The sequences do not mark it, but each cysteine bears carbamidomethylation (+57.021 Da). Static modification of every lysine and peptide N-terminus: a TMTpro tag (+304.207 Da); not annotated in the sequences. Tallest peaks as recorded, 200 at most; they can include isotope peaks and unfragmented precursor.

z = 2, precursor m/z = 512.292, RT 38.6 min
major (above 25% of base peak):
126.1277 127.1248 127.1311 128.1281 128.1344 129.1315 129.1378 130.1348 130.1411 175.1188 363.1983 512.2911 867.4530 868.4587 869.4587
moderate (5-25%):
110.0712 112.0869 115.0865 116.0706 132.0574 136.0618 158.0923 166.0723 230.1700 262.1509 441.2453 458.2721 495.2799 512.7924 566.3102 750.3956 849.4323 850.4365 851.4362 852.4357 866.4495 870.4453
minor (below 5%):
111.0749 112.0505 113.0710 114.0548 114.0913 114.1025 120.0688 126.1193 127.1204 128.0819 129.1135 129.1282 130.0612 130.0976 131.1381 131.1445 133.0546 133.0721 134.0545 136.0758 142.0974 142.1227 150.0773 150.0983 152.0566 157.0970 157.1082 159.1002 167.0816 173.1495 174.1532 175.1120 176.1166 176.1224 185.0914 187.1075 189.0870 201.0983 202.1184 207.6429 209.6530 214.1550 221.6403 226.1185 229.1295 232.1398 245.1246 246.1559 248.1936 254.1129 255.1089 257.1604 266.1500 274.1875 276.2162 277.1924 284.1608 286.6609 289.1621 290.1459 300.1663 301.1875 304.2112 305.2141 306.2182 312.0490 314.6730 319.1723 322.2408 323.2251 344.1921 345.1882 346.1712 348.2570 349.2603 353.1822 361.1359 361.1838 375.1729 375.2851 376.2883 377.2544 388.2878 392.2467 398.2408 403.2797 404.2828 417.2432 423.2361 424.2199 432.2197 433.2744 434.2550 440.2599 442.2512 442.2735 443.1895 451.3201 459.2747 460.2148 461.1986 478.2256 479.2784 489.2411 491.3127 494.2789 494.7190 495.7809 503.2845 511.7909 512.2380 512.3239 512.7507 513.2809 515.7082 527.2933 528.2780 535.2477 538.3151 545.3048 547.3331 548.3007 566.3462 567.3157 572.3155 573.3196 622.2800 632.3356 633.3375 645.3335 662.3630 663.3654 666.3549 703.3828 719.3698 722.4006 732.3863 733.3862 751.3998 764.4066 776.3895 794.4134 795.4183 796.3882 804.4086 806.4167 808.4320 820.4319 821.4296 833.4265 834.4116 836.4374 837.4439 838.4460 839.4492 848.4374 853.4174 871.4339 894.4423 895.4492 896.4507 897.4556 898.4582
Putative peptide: SSSPSVR 0.99
Modifications: only the fixed ones
Calculated mass: 1022.5681 Da
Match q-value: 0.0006
Residues the ladder does not order: none
Peaks accounted for:
  112.0869 imm. R-NH3
  126.1193 reporter ion
  126.1277 reporter ion
  127.1204 reporter ion
  127.1248 reporter ion
  127.1311 reporter ion
  128.1281 reporter ion
  128.1344 reporter ion
  129.1135 imm. R
  129.1282 reporter ion
  129.1315 reporter ion
  129.1378 reporter ion
  130.1348 reporter ion
  130.1411 reporter ion
  131.1381 reporter ion
  131.1445 reporter ion
  157.1082 y1-H2O
  158.0923 y1-NH3
  175.1188 y1
  176.1224 y1 M+1
  257.1604 y2-NH3
  266.1500 int PSV-H2O
  274.1875 y2
  284.1608 int PSV
  305.2141 whole tag
  306.2182 whole tag M+1
  344.1921 y3-NH3
  392.2467 b1
  440.2599 y4-H2O
  441.2453 y4-NH3
  442.2512 y4-NH3 M+1
  458.2721 y4
  459.2747 y4 M+1
  479.2784 b2
  503.2845 parent-H2O²⁺
  512.2911 parent²⁺
  512.7924 parent²⁺ M+1
  527.2933 y5-H2O
  528.2780 y5-NH3
  538.3151 a3
  545.3048 y5
  548.3007 b3-H2O
  566.3102 b3
  567.3157 b3 M+1
  632.3356 y6
  633.3375 y6 M+1
  663.3654 b4
  722.4006 a5
  732.3863 b5-H2O
  733.3862 b5-H2O M+1
  750.3956 b5
  751.3998 b5 M+1

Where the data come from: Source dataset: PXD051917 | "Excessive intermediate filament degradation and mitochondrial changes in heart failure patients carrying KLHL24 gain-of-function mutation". The sample was prepared from Homo sapiens. Proteins were proteolysed with trypsin. Instrument: Orbitrap Exploris 480 (fragmentation by HCD).